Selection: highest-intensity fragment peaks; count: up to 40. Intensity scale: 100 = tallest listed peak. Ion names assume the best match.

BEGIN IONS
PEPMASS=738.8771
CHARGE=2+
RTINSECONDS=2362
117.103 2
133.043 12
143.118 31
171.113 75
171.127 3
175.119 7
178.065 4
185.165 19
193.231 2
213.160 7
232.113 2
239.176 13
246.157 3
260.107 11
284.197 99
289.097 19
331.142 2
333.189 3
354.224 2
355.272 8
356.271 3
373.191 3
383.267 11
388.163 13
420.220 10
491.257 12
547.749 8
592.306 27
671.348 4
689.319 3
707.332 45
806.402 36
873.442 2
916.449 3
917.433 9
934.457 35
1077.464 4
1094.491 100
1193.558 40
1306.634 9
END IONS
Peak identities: y10 at 1094.491 | b3 at 284.197 | b2 at 171.113 | y7 at 707.332 | y11 at 1193.558 | y8 at 806.402 | y9 at 934.457 | a2 at 143.118 | y6 at 592.306 | VL-CO internal at 185.165 | C(cam)Q internal at 289.097 | VC(cam)Q internal at 388.163 | y5 at 491.257 | imm. C(cam) at 133.043 | b4 at 383.267 | VC(cam) internal at 260.107 | y4 at 420.220 | y12 at 1306.634 | y9-NH3 at 917.433 | y10++ at 547.749 | a4 at 355.272 | VL internal at 213.160 | y1 at 175.119 | y10-NH3 at 1077.464 | y3 at 333.189 | LVC(cam) internal at 373.191 | y2 at 246.157 | y9-H2O at 916.449 | y7-H2O at 689.319 | VC(cam)-CO internal at 232.113
Best match: AVLVC(cam)QVDTASSAR (prob. 0.99)
Modified residues: carbamidomethylation on C5 | Chemical formula: C60H105N19O22S | Theoretical neutral mass: 1475.7402 Da | Precursor error: -0.4 ppm | Explained intensity: 95% | Bonds covered: 12 of 13 | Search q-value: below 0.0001

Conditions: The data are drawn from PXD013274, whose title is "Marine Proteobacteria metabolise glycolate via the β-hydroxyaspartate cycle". In terms of species, the sample is from Paracoccus denitrificans PD1222. Sample details: strain: PD1222; material: cells; time: mid-exponential phase; extract: SDS lysate, tryptic peptides (SP3). Cleaved with trypsin. Recorded on Q Exactive.